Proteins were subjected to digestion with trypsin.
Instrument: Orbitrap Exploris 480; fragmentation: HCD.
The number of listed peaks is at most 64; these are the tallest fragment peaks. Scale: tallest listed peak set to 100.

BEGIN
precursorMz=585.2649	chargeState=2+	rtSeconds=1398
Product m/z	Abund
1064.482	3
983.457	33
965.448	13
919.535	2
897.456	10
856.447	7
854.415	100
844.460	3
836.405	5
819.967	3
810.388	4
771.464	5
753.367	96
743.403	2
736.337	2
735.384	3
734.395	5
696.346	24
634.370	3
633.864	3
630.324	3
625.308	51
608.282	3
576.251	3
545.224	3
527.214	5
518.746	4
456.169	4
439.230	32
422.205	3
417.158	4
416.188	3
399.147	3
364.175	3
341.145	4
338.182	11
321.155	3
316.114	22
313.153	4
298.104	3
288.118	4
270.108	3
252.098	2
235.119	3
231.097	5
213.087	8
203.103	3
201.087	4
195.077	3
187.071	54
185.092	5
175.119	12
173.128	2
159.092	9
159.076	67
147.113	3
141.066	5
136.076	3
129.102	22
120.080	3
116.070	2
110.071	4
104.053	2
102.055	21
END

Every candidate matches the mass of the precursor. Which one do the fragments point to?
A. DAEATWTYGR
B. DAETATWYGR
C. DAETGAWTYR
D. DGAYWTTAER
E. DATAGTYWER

The answer is C, DAETGAWTYR. Matched b and y ions by option: 5 for A, 7 for B, 12 for C, 1 for D and 4 for E.

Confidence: 0.99
Annotated peaks: 102.055 is immonium E, 136.076 is immonium Y, 159.076 is a2, 159.092 is immonium W, 175.119 is y1, 187.071 is b2, 201.087 is AE internal, 203.103 is ET-CO internal, 213.087 is ET-H2O internal, 231.097 is ET internal, 288.118 is a3, 298.104 is b3-H2O, 316.114 is b3, 321.155 is y2-NH3, 338.182 is y2, 399.147 is b4-H2O, 417.158 is b4, 422.205 is y3-NH3, 439.230 is y3, 456.169 is b5-H2O, 518.746 is y9-H2O++, 527.214 is b6-H2O, 545.224 is b6, 608.282 is y4-NH3, 625.308 is y4, 696.346 is y5, 736.337 is y6-NH3, 753.367 is y6, 836.405 is y7-H2O, 854.415 is y7, 965.448 is y8-H2O, 983.457 is y8